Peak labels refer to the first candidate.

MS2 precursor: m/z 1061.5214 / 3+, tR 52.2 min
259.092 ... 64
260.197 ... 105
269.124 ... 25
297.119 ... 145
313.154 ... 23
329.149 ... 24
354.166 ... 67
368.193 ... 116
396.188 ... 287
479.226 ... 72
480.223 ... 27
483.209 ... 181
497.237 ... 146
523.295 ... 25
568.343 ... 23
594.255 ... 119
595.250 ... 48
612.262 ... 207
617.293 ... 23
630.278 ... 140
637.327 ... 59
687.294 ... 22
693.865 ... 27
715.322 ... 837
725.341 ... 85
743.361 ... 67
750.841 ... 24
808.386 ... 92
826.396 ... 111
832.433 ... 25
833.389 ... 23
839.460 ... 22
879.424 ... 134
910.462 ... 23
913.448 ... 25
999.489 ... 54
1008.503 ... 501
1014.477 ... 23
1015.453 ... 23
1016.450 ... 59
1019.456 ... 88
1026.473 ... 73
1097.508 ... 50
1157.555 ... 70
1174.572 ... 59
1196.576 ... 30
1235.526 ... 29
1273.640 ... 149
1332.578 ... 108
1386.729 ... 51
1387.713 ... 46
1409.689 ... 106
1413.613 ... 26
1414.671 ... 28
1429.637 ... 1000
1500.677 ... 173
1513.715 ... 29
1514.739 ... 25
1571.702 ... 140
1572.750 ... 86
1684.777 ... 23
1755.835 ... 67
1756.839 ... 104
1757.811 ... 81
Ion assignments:
| m/z | ion |
|---|---|
| 833.389 | y7 |
| 1019.456 | y9 |
| 1235.526 | y11 |
| 1332.578 | y12 |
| 1429.637 | y13 |
| 715.322 | y13^2 |
| 1500.677 | y14 |
| 750.841 | y14^2 |
| 1571.702 | y15 |
| 1684.777 | y16 |
| 1755.835 | y17 |
| 630.278 | b6 |
| 743.361 | b7 |
| 297.119 | b3-H2O |
| 396.188 | b4-H2O |
| 497.237 | b5-H2O |
| 612.262 | b6-H2O |
| 725.341 | b7-H2O |
| 826.396 | b8-H2O |
| 1026.473 | b10-H2O |
| 1097.508 | b11-H2O |
| 1196.576 | b12-H2O |
| 1409.689 | b14-H2O |
| 1756.839 | y17 isotope |
Best hit: Q[Deamidated]NAVTDLTAEAVNVAIAAPPSEGEANAELC[Carbamidomethyl]R (prob. 0.70); or QNAVTDLTAEAVNVAIAAPPSEGEANAELC[Carbamidomethyl]R selected as M+1 (prob. 0.15)
The 1 Da shift has two readings: isotope or deamidation.
Protein match: UPF0235 protein C15orf40 (C15orf40, Q8WUR7)
Location: 75-105
Species: Homo sapiens
Neutral mass: 3181.542 Da

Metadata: The sample is from Homo sapiens. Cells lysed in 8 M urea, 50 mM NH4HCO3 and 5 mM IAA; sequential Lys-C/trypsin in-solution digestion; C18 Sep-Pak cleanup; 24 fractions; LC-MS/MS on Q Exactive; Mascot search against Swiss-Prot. Experimental condition: run type: fraction series; strain: Hep3B; material: cells; health: hepatocellular carcinoma; method: Q Exactive, data-dependent LC-MS/MS; fraction: fraction 5. Fragmentation | HCD.